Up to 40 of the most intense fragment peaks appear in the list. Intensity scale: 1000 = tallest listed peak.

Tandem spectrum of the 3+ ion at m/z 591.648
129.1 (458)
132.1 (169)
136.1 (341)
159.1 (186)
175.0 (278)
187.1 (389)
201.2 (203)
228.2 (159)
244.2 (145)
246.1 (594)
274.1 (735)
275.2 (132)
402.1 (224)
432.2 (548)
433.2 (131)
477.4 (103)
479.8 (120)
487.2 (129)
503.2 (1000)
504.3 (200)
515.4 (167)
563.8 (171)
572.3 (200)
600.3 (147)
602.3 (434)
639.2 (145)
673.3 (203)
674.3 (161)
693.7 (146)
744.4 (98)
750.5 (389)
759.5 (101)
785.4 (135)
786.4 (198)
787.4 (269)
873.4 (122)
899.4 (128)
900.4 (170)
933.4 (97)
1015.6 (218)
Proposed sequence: SWINEKDINAVAGSLR [secure, 99%]
Chemical formula: C77H125N23O25
Theoretical neutral mass: 1771.9217 Da
Matched intensity: 59%
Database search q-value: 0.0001
Precursor neutral mass: 1771.922 Da
Order not shown by the fragments: S1-W2, N4-E5, G13-L15
Fragment matches: 159.1 -> imm(W); 175.0 -> y1; 246.1 -> a2; 274.1 -> b2; 432.2 -> y4; 433.2 -> y4 iso1; 503.2 -> y5; 504.3 -> y5 iso1; 572.3 -> y11^2; 602.3 -> y6; 673.3 -> y7; 693.7 -> y13^2; 750.5 -> y14^2; 787.4 -> y8; 873.4 -> b7; 900.4 -> y9; 1015.6 -> y10

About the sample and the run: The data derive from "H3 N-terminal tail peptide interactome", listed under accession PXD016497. This one is from Xenopus laevis. The sample was digested using trypsin. Data were collected with HCD fragmentation on Orbitrap Fusion. Low-resolution MS/MS; allow 0.5 m/z on fragment masses.